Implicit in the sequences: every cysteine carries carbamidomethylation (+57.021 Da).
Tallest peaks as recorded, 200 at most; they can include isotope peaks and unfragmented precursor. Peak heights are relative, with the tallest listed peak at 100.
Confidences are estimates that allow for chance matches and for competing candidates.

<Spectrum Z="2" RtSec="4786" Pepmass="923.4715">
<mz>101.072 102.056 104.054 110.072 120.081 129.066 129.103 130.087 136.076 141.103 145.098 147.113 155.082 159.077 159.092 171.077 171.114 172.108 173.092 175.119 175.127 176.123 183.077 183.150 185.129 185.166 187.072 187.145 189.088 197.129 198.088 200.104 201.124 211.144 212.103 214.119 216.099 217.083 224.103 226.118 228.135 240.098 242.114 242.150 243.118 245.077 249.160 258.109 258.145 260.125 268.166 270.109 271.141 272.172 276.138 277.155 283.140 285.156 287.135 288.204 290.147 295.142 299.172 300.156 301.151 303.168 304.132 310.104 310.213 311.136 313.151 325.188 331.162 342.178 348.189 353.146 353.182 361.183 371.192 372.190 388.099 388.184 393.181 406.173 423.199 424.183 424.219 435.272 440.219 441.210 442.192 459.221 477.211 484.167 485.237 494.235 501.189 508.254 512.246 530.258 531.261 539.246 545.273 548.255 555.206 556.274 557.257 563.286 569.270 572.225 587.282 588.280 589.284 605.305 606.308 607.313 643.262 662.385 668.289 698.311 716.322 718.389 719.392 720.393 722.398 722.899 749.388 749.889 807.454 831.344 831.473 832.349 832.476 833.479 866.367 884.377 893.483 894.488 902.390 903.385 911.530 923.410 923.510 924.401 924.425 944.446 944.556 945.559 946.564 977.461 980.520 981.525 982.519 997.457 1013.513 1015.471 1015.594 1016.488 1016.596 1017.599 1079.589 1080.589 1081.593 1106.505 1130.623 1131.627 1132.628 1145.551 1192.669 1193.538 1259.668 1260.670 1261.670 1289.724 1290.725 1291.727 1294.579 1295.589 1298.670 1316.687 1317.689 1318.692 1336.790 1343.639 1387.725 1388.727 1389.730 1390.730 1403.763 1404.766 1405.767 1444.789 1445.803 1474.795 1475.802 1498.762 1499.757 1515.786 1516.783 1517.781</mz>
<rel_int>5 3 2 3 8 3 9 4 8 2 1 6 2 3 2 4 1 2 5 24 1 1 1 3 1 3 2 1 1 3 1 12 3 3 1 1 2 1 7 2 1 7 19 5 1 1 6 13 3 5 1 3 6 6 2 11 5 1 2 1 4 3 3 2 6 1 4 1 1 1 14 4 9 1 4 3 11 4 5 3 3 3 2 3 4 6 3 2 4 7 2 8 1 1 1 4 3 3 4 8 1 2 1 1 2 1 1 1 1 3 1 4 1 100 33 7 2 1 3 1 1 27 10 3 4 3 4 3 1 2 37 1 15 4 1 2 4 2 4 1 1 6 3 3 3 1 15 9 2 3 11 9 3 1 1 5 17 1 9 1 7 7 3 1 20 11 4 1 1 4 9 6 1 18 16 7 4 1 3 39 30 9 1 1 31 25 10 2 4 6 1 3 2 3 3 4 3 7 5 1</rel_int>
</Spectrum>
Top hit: ASTAQAGEDAILLPFADR
How sure: 0.99
Formula: C80H128N22O28
Peaks accounted for: y1 at 175.12, y2 at 290.15, y3 at 361.18, y4 at 508.25, y5 at 605.31, y6 at 718.39, y7 at 831.47, y8 at 944.56, y9 at 1015.59, y10 at 1130.62, y11 at 1259.67, y12 at 1316.69, y13 at 1387.73, y14 at 1515.79, b2 at 159.08, b3 at 260.13, b4 at 331.16, b5 at 459.22, b6 at 530.26, b7 at 587.28, b8 at 716.32, b9 at 831.34, b10 at 902.39, b11 at 1015.47, y5-NH3 at 588.28, y12-H2O at 1298.67, y14-NH3 at 1498.76, y14-H2O(2+) at 749.39, b3-H2O at 242.11, b4-H2O at 313.15, b5-H2O at 441.21, b5-NH3 at 442.19, b6-H2O at 512.25, b7-H2O at 569.27, b8-H2O at 698.31, b10-H2O at 884.38, b11-H2O at 997.46, a4 at 303.17, int(AG) at 129.07, int(TA-CO) at 145.10, int(TA-H2O) at 155.08, int(ST-H2O) at 171.08, int(AQ-CO) at 172.11, int(TA) at 173.09, int(LP-CO) at 183.15, int(AI) at 185.13, int(GE) at 187.07, int(ST) at 189.09, int(AQ) at 200.10, int(LP) at 211.14, int(ED-CO) at 217.08, int(ED) at 245.08, int(AQA) at 271.14, int(TAQ-H2O) at 283.14, int(DAI) at 300.16, int(TAQ) at 301.15, int(TAQA) at 372.19, int(STAQ) at 388.18, imm(Q) at 101.07, imm(E) at 102.06, imm(F) at 120.08, y1 iso1 at 176.12, b3-H2O iso1 at 243.12, b6 iso1 at 531.26, y5-NH3 iso1 at 589.28, y5 iso1 at 606.31, y5 iso2 at 607.31, y6 iso1 at 719.39, y6 iso2 at 720.39, y14-H2O(2+) iso1 at 749.89, b9 iso1 at 832.35, y7 iso1 at 832.48, y7 iso2 at 833.48, b10 iso1 at 903.39, y8 iso1 at 945.56, y8 iso2 at 946.56, y9 iso1 at 1016.60, y9 iso2 at 1017.60, y10 iso1 at 1131.63, y10 iso2 at 1132.63, y11 iso1 at 1260.67, y11 iso2 at 1261.67, y12 iso1 at 1317.69, y12 iso2 at 1318.69, y13 iso1 at 1388.73, y13 iso2 at 1389.73, y13 iso3 at 1390.73, y14-NH3 iso1 at 1499.76, y14 iso1 at 1516.78, y14 iso2 at 1517.78
Likely interfering peptide: EQLANPIVSSGNSLFLR [z=2] - b2 at 258.11, y2 at 288.20, b3 at 371.19, y3 at 435.27, b5 at 556.27, y8 at 893.48, y9 at 980.52, y10 at 1079.59, y11 at 1192.67, y12 at 1289.72, y13 at 1403.76, y14 at 1474.80

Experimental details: Sample origin: Homo sapiens. Enzyme used for proteolysis: trypsin. Fragmentation type: HCD.